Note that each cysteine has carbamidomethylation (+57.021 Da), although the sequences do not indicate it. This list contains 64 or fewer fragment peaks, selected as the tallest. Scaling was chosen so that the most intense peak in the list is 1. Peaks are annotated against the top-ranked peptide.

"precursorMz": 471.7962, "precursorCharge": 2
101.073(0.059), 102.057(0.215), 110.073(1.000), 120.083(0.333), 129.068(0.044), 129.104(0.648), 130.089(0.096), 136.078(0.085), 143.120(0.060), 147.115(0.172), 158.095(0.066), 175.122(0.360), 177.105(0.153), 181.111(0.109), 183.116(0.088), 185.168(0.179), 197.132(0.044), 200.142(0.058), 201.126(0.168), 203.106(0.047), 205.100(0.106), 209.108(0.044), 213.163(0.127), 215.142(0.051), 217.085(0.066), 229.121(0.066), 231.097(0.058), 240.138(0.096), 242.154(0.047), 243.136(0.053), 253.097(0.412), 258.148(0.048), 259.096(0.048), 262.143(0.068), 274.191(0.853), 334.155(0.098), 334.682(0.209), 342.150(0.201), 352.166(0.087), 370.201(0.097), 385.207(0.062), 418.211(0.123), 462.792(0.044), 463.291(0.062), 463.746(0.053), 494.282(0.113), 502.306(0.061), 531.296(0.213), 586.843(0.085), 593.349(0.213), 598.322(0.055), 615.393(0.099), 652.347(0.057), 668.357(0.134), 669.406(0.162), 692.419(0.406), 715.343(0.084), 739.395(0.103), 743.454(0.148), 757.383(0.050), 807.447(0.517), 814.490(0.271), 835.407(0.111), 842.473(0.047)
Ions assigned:
y2: 274.191
y1: 175.122
y7: 814.490
b6: 669.406
y6: 743.454
y5: 615.393
b2-NH3: 183.116
y1-NH3: 158.095
y4: 502.306
imm(Q): 101.073
b2: 200.142
p-H2O++: 462.792
Possible identities:
#1 KAQLIDVR, probability 99%
Modified residues: none; Calculated mass: 941.5658 Da; Explained intensity: 22%; Cleavages seen: 6 of 7; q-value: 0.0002; Precursor neutral mass: 941.578 Da; Stretches of unproven order: I5-D6
Likely interfering peptide: HDVVAFTR, charge 2, m/z 472.76; its peaks: b2 253.097, b3 352.166, y4 494.282, y5 593.349, y6 692.419, y7 807.447

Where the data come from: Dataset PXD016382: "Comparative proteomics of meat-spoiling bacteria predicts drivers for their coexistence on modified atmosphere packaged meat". Recorded for this sample: material: bacterial cells; medium: meat simulation medium; time: exponential growth phase. Protease used: trypsin. The instrument in this experiment was Q Exactive HF-X; ions were fragmented by HCD.